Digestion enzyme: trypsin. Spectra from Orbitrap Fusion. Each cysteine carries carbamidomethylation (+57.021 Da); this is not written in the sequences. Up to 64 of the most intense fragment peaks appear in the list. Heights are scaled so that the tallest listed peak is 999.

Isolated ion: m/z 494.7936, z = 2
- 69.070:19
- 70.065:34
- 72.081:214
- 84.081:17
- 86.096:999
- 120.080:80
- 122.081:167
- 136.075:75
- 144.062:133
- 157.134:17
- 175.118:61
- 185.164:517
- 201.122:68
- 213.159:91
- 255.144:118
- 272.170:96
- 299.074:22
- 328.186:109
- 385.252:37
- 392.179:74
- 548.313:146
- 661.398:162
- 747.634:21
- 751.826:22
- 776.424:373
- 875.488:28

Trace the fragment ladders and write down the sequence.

The neutral mass is 987.573 Da for the 2+ precursor at m/z 494.7936.

Take water plus a proton (19.018) as the start and read the y series from the C-terminus:
y1 175.118: +156.100 = R
y2 272.170: +97.052 = P
y3 385.252: +113.082 = L/I
y4 548.313: +163.061 = Y
y5 661.398: +113.085 = L/I
y6 776.424: +115.026 = D
y7 875.488: +99.064 = V
Spacing between the final y ion and MH+: 113.09 = L/I

b series, read from the N-terminus, starting from a proton (1.007):
b2 213.159: +212.152 = a gap that may be L/I + V (this step gives no order)
b3 328.186: +115.027 = D

Peptide matched to the spectrum: IVDLYLPR, computed mass 987.575 Da. Note that the steps do not separate L from I.

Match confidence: 99%
Peak identities: {"86.096": "imm(L/I)", "185.164": "a2", "776.424": "y6", "72.081": "imm(V)", "661.398": "y5", "548.313": "y4", "255.144": "y2-NH3", "328.186": "b3", "272.170": "y2", "213.159": "b2", "136.075": "imm(Y)", "392.179": "int DLY", "175.118": "y1", "385.252": "y3", "70.065": "imm(P)", "875.488": "y7"}